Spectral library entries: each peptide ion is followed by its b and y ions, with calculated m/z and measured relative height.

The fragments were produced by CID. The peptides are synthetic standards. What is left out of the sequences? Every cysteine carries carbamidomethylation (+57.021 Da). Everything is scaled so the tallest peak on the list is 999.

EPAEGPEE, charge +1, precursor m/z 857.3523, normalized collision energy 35
- (298.140) 21 (b3)
- (374.156) 935 (y3)
- (427.182) 85 (b4)
- (431.177) 957 (y4)
- (484.204) 308 (b5)
- (560.220) 999 (y5)
- (581.257) 53 (b6)
- (631.257) 829 (y6)
- (710.299) 287 (b7)
- (728.310) 64 (y7)

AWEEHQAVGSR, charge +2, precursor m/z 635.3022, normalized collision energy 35
- (258.124) 300 (b2)
- (262.151) 40 (y2)
- (319.172) 430 (y3)
- (377.701) 270 (y7++)
- (387.166) 90 (b3)
- (418.241) 310 (y4)
- (442.223) 80 (y8++)
- (489.278) 769 (y5)
- (506.744) 420 (y9++)
- (516.209) 60 (b4)
- (599.784) 370 (y10++)
- (617.337) 999 (y6)
- (653.268) 240 (b5)
- (754.395) 939 (y7)
- (781.326) 320 (b6)
- (852.363) 240 (b7)
- (883.438) 679 (y8)
- (951.432) 400 (b8)
- (1008.453) 50 (b9)
- (1012.481) 589 (y9)
- (1095.485) 30 (b10)

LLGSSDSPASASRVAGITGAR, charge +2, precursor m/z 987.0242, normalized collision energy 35
- (404.225) 20 (y4)
- (574.331) 30 (y6)
- (645.368) 40 (y7)
- (657.368) 70 (y14++)
- (700.884) 999 (y15++)
- (744.436) 60 (y8)
- (758.397) 20 (y16++)
- (801.913) 10 (y17++)
- (828.410) 10 (b9)
- (845.429) 20 (y18++)
- (873.940) 70 (y19++)
- (1229.612) 20 (b13)
- (1328.680) 20 (b14)
- (1399.718) 20 (b15)
- (1569.823) 20 (b17)
- (1798.929) 30 (b20)

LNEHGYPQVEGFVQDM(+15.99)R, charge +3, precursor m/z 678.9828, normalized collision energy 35
- (228.134) 21 (b2)
- (283.124) 21 (y4++)
- (322.154) 129 (y2)
- (332.658) 75 (y5++)
- (406.190) 75 (b7++)
- (434.703) 75 (y7++)
- (437.181) 236 (y3)
- (470.220) 226 (b8++)
- (494.236) 32 (b4)
- (499.224) 118 (y8++)
- (519.754) 258 (b9++)
- (548.758) 204 (y9++)
- (551.257) 118 (b5)
- (565.240) 623 (y4)
- (584.275) 730 (b10++)
- (612.786) 451 (y10++)
- (661.314) 999 (y11++)
- (664.308) 859 (y5)
- (686.320) 140 (b12++)
- (714.321) 333 (b6)
- (735.854) 795 (b13++)
- (742.846) 11 (y12++)
- (771.356) 54 (y13++)
- (799.884) 387 (b14++)
- (811.377) 215 (y6)
- (839.886) 43 (y14++)
- (857.397) 183 (b15++)
- (868.398) 559 (y7)
- (904.407) 32 (y15++)
- (930.915) 64 (b16++)
- (939.432) 140 (b8)
- (961.429) 32 (y16++)
- (997.441) 236 (y8)
- (1038.500) 118 (b9)
- (1096.509) 75 (y9)
- (1167.543) 97 (b10)
- (1224.568) 43 (y10)
- (1371.633) 32 (b12)

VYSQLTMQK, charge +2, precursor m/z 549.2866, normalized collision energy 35
- (263.139) 230 (b2)
- (275.171) 30 (y2)
- (350.171) 40 (b3)
- (406.212) 110 (y3)
- (418.221) 60 (y7++)
- (478.230) 60 (b4)
- (499.752) 70 (y8++)
- (507.260) 280 (y4)
- (591.314) 120 (b5)
- (620.344) 120 (y5)
- (692.361) 50 (b6)
- (748.402) 90 (y6)
- (823.402) 30 (b7)
- (835.434) 999 (y7)
- (951.460) 60 (b8)
- (998.498) 50 (y8)

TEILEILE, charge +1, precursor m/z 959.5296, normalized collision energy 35
- (344.182) 40 (b3)
- (374.229) 20 (y3)
- (457.266) 50 (b4)
- (503.271) 30 (y4)
- (586.308) 380 (b5)
- (616.355) 50 (y5)
- (699.392) 999 (b6)
- (729.439) 50 (y6)
- (812.476) 739 (b7)

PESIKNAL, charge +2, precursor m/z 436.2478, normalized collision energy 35
- (132.102) 40 (y1)
- (203.139) 50 (y2)
- (227.103) 390 (b2)
- (314.135) 140 (b3)
- (317.182) 30 (y3)
- (323.200) 50 (y6++)
- (335.182) 20 (b6++)
- (370.701) 290 (b7++)
- (427.219) 819 (b4)
- (445.277) 110 (y4)
- (555.314) 110 (b5)
- (558.361) 100 (y5)
- (645.393) 999 (y6)
- (669.357) 30 (b6)
- (740.394) 100 (b7)
- (774.436) 170 (y7)

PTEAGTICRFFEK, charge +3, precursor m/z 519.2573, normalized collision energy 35
- (199.108) 50 (b2)
- (328.150) 20 (b3)
- (399.187) 20 (b4)
- (493.740) 20 (b9++)
- (500.258) 30 (y7++)
- (550.781) 10 (y8++)
- (557.257) 10 (b6)
- (567.274) 10 (b10++)
- (579.292) 130 (y9++)
- (614.811) 310 (y10++)
- (640.808) 10 (b11++)
- (670.341) 140 (b7)
- (679.332) 639 (y11++)
- (705.330) 60 (b12++)
- (726.393) 60 (y5)
- (729.856) 999 (y12++)

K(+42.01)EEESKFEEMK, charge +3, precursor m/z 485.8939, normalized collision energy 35
- (147.113) 60 (y1)
- (215.103) 20 (b3++)
- (278.153) 569 (y2)
- (300.155) 220 (b2)
- (342.157) 80 (y5++)
- (387.187) 30 (b6++)
- (406.205) 90 (y6++)
- (407.196) 60 (y3)
- (429.198) 140 (b3)
- (449.721) 999 (y7++)
- (460.722) 30 (b7++)
- (514.242) 70 (y8++)
- (525.243) 70 (b8++)
- (536.238) 120 (y4)
- (558.241) 330 (b4)
- (578.763) 430 (y9++)
- (589.764) 569 (b9++)
- (643.284) 280 (y10++)
- (645.273) 110 (b5)
- (655.284) 70 (b10++)
- (683.307) 380 (y5)
- (773.368) 60 (b6)
- (898.434) 10 (y7)
- (920.436) 10 (b7)
- (1049.479) 20 (b8)
- (1178.521) 20 (b9)

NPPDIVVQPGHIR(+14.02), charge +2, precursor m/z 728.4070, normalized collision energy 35
- (424.183) 10 (b4)
- (516.819) 10 (y9++)
- (537.267) 30 (b5)
- (574.333) 30 (y10++)
- (593.352) 999 (y5)
- (622.859) 90 (y11++)
- (634.343) 20 (b12++)
- (636.335) 40 (b6)
- (671.385) 310 (y12++)
- (721.410) 50 (y6)
- (820.479) 80 (y7)
- (863.462) 50 (b8)
- (919.547) 40 (y8)
- (1032.631) 20 (y9)
- (1147.658) 20 (y10)
- (1244.711) 50 (y11)